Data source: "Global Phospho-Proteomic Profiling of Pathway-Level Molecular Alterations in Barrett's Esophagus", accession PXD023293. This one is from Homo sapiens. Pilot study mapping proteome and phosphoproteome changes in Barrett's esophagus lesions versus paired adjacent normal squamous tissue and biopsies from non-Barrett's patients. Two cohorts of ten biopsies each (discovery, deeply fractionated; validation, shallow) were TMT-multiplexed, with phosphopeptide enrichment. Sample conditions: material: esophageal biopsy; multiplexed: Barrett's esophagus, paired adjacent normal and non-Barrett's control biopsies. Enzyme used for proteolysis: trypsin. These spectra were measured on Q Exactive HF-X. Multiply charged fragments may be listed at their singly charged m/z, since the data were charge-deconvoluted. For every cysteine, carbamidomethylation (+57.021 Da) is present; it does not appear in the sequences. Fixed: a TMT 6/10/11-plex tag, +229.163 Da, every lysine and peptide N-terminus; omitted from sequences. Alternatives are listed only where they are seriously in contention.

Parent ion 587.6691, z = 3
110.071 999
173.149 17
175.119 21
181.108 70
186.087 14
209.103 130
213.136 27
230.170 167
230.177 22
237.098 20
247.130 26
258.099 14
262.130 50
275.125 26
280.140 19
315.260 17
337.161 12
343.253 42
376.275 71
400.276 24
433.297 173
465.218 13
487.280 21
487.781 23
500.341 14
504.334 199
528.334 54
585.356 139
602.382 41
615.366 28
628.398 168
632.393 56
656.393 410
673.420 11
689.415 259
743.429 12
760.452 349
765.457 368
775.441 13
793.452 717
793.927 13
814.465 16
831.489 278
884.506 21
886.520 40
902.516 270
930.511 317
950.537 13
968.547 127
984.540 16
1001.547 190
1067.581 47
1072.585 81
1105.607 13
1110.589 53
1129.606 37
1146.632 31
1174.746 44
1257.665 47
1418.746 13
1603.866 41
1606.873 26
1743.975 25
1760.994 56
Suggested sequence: LGQGAHHAAGQAGK
ID confidence: 99%
Calculated mass: 1759.9847 Da; Error: +0.4 ppm; Bond coverage: 13 of 13; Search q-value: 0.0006; From protein: Suprabasin (SBSN, Q6UWP8); Location: 512-525; Protein's organism: Homo sapiens; Precursor neutral mass: 1759.985 Da; Order not fixed by the main ion series: none
Fragment annotation:
110.071  imm H
181.108  int AH-CO
186.087  int GQ
209.103  int AH
230.170  tag ion
247.130  int HH-CO
275.125  int HH
280.140  int HAA
315.260  a1
337.161  int HAAG
343.253  b1
376.275  y1
400.276  b2
433.297  y2
500.341  a3
504.334  y3
528.334  b3
585.356  b4
615.366  y4-NH3
628.398  a5
632.393  y4
656.393  b5
689.415  y5
743.429  y6-NH3
760.452  y6
765.457  a6
775.441  b6-H2O
793.452  b6
814.465  y7-NH3
831.489  y7
902.516  a7
930.511  b7
968.547  y8
1001.547  b8
1072.585  b9
1105.607  y9
1129.606  b10
1257.665  b11
1418.746  y13
1760.994  precursor